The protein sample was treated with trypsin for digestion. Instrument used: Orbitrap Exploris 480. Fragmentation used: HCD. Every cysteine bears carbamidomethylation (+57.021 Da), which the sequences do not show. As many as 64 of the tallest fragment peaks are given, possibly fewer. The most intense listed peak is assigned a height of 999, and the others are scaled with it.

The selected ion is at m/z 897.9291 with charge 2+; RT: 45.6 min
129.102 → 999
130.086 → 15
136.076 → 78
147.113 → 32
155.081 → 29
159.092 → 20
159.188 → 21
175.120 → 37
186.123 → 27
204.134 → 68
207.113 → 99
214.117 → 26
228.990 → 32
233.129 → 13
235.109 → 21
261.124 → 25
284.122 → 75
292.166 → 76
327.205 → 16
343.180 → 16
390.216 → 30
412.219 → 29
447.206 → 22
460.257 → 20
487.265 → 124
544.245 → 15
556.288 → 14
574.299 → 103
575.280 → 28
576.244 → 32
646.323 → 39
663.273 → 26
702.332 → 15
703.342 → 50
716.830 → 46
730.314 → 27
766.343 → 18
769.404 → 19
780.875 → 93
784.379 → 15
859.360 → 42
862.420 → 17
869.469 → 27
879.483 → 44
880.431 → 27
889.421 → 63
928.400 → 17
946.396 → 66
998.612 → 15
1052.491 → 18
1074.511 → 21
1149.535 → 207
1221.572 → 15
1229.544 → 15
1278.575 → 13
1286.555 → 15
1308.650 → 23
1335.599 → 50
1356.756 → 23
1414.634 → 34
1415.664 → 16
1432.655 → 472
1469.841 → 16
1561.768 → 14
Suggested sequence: AYKPGEPYWESPWGK
Estimated confidence: almost certain
Elemental formula: C87H115N19O23 | Monoisotopic mass: 1793.8413 Da | Precursor error: +1.3 ppm | Matched intensity: 83% | Bond coverage: 14 of 14 | Observed mass: 1793.844 Da
Peak labels:
y1-H2O	129.102
y1-NH3	130.086
imm. Y	136.076
y1	147.113
int. PG	155.081
imm. W	159.092
y2-H2O	186.123
y2	204.134
a2	207.113
int. PY-CO	233.129
b2	235.109
int. PY	261.124
int. PGE	284.122
int. YK	292.166
y3	390.216
int. KPGE	412.219
int. PYW	447.206
b4	460.257
y4	487.265
int. PGEPY	544.245
y5-H2O	556.288
y5	574.299
y9++	575.280
int. EPYW	576.244
b6	646.323
y6	703.342
y12++	716.830
y13++	780.875
y14++	862.420
y7	889.421
y8	1052.491
b9-H2O	1074.511
y9	1149.535
b10	1221.572
y10	1278.575
y11	1335.599
y12-H2O	1414.634
y12	1432.655